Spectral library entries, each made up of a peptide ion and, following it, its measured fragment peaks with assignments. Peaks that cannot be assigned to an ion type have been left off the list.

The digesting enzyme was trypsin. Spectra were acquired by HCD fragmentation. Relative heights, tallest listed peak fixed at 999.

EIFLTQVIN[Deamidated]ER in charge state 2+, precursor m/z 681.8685
175.12 / 227 "y1+"
200.14 / 194 "internal-QV-CO"
201.12 / 142 "internal-IN[Deamidated]-CO"
215.14 / 781 "a2+"
225.12 / 85 "b2-H2O+"
228.13 / 119 "internal-QV"
229.12 / 109 "internal-IN[Deamidated]"
230.11 / 74 "internal-TQ"
233.17 / 168 "internal-IF-CO"
243.13 / 441 "b2+"
261.16 / 117 "internal-IF"
304.16 / 682 "y2+"
329.18 / 33 "internal-TQV"
362.21 / 32 "a3+"
371.19 / 33 "y6-H2O++"
372.19 / 113 "b3-H2O+"
390.20 / 214 "b3+"
419.19 / 156 "y3+"
515.24 / 25 "y4-NH3+"
532.27 / 183 "y4+"
552.29 / 27 "y9-NH3++"
586.33 / 36 "b5-H2O+"
631.34 / 280 "y5+"
741.39 / 88 "y6-H2O+"
759.40 / 274 "y6+"
860.45 / 999 "y7+"
973.54 / 448 "y8+"
1120.60 / 487 "y9+"
Confidence: 99%

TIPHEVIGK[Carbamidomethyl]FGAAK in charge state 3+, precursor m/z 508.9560
147.11 / 159 "y1+"
187.14 / 999 "a2+"
200.14 / 19 "y2-H2O+"
201.12 / 94 "y2-NH3+"
215.14 / 174 "b2+"
218.15 / 29 "y2+"
247.14 / 24 "y5++"
346.21 / 84 "y4+"
348.16 / 20 "internal-HEV-H2O"
364.16 / 109 "internal-PHE"
366.18 / 36 "internal-HEV"
405.23 / 140 "y11+++"
437.58 / 220 "y12+++"
437.91 / 267 "y12+++ isotope"
463.23 / 153 "internal-PHEV"
493.28 / 112 "y5+"
538.80 / 25 "y10++"
590.32 / 25 "b10++"
607.34 / 270 "y11++"
655.86 / 153 "y12++"
656.36 / 229 "y12++ isotope"
678.39 / 27 "y6+"
735.41 / 198 "y7+"
848.50 / 141 "y8+"
947.57 / 97 "y9+"
1076.60 / 204 "y10+"
Confidence: 90%